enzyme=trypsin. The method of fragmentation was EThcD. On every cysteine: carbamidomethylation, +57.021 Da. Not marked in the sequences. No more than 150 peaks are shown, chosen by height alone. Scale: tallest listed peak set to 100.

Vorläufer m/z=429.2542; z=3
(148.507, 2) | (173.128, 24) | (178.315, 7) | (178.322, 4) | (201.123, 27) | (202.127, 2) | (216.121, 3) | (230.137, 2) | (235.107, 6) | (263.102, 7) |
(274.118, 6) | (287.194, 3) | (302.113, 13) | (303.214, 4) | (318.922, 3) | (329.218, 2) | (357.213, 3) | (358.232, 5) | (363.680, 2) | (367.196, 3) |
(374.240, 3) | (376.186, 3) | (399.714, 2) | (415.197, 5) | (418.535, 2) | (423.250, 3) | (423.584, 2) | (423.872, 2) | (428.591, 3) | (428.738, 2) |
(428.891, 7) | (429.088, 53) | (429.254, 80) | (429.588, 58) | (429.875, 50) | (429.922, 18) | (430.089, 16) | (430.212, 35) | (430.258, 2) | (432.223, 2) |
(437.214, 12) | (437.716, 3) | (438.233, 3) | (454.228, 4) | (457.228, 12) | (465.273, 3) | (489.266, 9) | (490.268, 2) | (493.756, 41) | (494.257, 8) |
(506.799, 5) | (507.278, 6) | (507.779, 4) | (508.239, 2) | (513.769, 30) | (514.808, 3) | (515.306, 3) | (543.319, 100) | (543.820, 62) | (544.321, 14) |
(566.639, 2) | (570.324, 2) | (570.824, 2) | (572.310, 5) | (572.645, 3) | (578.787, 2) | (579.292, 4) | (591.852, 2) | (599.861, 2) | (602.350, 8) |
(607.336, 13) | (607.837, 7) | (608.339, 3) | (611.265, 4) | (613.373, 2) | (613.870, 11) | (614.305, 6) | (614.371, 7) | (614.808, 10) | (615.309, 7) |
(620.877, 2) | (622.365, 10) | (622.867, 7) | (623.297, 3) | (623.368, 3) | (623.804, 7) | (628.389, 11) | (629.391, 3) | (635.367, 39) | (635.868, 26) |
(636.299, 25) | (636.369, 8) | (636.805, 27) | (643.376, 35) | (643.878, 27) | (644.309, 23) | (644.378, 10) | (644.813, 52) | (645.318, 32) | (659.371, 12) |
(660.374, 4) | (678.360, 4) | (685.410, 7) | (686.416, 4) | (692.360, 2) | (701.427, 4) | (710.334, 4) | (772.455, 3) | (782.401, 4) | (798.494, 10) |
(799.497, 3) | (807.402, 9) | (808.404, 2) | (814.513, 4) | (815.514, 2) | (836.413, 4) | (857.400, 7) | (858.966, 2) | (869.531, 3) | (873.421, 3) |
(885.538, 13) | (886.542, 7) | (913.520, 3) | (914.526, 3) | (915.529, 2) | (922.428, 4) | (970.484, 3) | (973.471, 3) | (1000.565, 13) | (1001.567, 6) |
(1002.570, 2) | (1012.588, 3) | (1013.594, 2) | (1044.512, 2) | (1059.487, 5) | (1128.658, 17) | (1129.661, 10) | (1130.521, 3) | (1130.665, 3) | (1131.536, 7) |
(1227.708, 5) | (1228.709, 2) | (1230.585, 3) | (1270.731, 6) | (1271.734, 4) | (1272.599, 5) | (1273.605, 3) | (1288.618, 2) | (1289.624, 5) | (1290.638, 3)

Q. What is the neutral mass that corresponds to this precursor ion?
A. It is 1284.741 Da, since (m/z − 1.00728) × 3 gives that value.

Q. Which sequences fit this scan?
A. SLGVDLGIIDKR, secure, 99%

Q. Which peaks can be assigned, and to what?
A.
303.214	y2
701.427	y6
814.513	y7
465.273	y8^2
514.808	y9^2
543.319	y10^2
599.861	y11^2
287.194	z2
685.410	z6
798.494	z7
913.520	z8
1012.588	z9
506.799	z9^2
591.852	z11^2
201.123	b2
357.213	b4
374.240	c4
489.266	c5
602.350	c6
659.371	c7
772.455	c8
885.538	c9
1000.565	c10
1128.658	c11
686.416	z6+H
799.497	z7+H
914.526	z8+H
1013.594	z9+H
454.228	b5-H2O
173.128	a2
329.218	a4
423.250	parent-H2O^3
429.254	parent^3
643.376	parent^2
202.127	b2 13C
423.584	parent-H2O^3 13C
429.588	parent^3 13C
429.922	parent^3 13C2
430.258	parent^3 13C3
490.268	c5 13C
515.306	y9^2 13C
543.820	y10^2 13C
544.321	y10^2 13C2
643.878	parent^2 13C
644.378	parent^2 13C2
660.374	c7 13C
815.514	y7 13C
886.542	c9 13C
915.529	z8+H 13C
1001.567	c10 13C
1002.570	c10 13C2
1129.661	c11 13C
1130.665	c11 13C2

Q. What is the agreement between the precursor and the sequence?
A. Since the calculated m/z is 429.2540, the error works out to +0.5 ppm.

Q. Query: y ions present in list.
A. y2, y6, y7, y8, y9, y10 and y11.

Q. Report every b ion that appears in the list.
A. b2 and b4.

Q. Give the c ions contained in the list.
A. c4, c5, c6, c7, c8, c9, c10 and c11.